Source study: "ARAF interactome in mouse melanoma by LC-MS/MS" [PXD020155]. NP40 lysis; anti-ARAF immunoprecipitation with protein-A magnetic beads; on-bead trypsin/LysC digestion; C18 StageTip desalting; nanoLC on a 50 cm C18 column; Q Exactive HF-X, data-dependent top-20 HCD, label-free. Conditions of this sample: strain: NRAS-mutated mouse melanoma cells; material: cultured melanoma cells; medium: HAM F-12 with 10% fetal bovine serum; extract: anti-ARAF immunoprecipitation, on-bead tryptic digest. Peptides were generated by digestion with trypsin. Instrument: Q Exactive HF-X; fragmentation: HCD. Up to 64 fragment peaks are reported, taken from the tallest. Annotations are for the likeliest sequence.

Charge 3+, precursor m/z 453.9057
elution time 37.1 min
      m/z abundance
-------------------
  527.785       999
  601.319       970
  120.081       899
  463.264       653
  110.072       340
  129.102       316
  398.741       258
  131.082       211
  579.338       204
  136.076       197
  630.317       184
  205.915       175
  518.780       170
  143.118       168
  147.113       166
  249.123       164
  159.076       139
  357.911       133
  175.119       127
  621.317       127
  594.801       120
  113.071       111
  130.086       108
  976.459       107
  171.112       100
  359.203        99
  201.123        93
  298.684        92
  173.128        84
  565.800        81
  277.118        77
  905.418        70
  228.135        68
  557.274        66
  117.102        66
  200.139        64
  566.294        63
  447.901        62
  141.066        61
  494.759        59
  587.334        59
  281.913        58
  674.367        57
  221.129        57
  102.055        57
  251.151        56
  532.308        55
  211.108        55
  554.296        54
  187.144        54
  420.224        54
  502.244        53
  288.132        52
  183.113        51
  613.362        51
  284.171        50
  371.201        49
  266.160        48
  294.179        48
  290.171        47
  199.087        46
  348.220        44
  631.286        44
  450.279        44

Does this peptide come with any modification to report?
No reportable modification.

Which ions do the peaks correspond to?
175.119: y1 +R | 298.684: y5^2+ | 348.220: y6^2+ +V | 398.741: y7^2+ +T | 463.264: y8^2+ +E | 527.785: y9^2+ +E | 601.319: y10^2+ +F | 159.076: b2 +GT | 579.338: y5-NH3 | 290.171: y5-NH3^2+ | 518.780: y9-H2O^2+ | 141.066: b2-H2O | 288.132: b3-H2O | 131.082: a2 | 447.901: p-H2O^3+ | 173.128: internal TV-CO | 183.113: internal TV-H2O | 201.123: internal TV | 221.129: internal TF-CO | 249.123: internal TF | 277.118: internal FE | 102.055: immonium E | 120.081: immonium F

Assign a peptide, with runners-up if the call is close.
GTFEETVPRAPR - very strong, 99%

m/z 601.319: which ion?
That peak, m/z 601.319, is y10^2+: the last 10 residues (FEETVPRAPR), charge 2+.

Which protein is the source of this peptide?
IgE-binding protein (Iap, P03975), residues 493 to 504 (other genes whose proteins hold it: 4).